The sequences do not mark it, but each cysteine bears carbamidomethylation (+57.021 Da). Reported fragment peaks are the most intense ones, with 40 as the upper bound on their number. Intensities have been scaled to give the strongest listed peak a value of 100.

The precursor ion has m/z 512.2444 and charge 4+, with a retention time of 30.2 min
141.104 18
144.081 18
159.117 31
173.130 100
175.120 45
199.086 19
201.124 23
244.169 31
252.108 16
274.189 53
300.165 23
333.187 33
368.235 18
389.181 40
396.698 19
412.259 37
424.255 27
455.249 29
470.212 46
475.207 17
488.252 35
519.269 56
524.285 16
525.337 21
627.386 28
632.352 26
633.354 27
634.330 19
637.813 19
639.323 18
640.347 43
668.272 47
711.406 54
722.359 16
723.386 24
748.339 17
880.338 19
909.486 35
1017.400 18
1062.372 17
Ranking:
- AHEHIFGM[+15.9949]VLM[+15.9949]NDWSAR 0.90
Mods: oxidation on M8 and oxidation on M11; Chemical formula: C89H132N26O26S2; Calculated mass: 2044.9248 Da; Error: +11.6 ppm; Backbone bonds with an ion: 7 of 16; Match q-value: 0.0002; Measured neutral mass: 2044.948 Da; Residues whose order the peaks leave open: A1-H4, I5-G7, V9-M11, N12-D13, S15-A16
Labelled peaks: 175.12 [y1], 333.19 [y3], 519.27 [y4], 748.34 [y6], 475.21 [b4], 396.70 [b7 2+], 470.21 [b8 2+]

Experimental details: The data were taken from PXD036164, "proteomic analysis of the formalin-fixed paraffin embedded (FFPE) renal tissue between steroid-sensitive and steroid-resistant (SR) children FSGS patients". Species of origin: Homo sapiens. Pediatric focal segmental glomerulosclerosis patients were compared by steroid response to find proteins and pathways linked to steroid resistance. Formalin-fixed paraffin-embedded renal biopsies from steroid-sensitive and steroid-resistant patients were profiled by label-free LC-MS/MS proteomics. Sample conditions: material: kidney biopsy, formalin-fixed paraffin-embedded; clinical group: focal segmental glomerulosclerosis (children). The peptides result from digestion with trypsin. Instrument = Q Exactive HF; fragmentation = HCD.